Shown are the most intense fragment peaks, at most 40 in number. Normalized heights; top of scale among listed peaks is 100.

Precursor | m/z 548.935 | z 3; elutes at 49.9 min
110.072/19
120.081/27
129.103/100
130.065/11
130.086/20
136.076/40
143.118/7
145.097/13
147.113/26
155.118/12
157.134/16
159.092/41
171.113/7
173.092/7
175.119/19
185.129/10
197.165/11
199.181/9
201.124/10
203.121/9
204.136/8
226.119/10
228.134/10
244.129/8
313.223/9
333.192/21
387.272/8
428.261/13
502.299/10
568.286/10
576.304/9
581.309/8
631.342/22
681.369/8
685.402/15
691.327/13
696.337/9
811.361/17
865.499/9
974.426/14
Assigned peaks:
147.113 y1
333.192 y2
581.309 y4
696.337 y5
811.361 y6
974.426 y7
313.223 b3
129.103 y1-H2O
130.086 y1-NH3
120.081 imm. F
136.076 imm. Y
159.092 imm. W
Assignment: KIADDKYN(deam)DTFWK
Confidence in the match: 99%
Elemental formula: C76H109N17O24
Calculated mass: 1643.7831 Da
Share of listed intensity explained: 51%
Protein: Endoplasmin (HSP90B1, P14625)
Position in protein: 474-486
Neutral mass: 1643.783 Da
Order taken from the database: K1-A3, D4-K6, T10-F11

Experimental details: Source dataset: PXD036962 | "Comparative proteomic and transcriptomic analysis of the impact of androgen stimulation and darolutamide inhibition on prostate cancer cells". This sample is of Homo sapiens origin. Experimental condition: strain: VCaP; material: prostate cancer cell line. Protease used: trypsin. Instrument: Q Exactive Plus (fragmentation by HCD).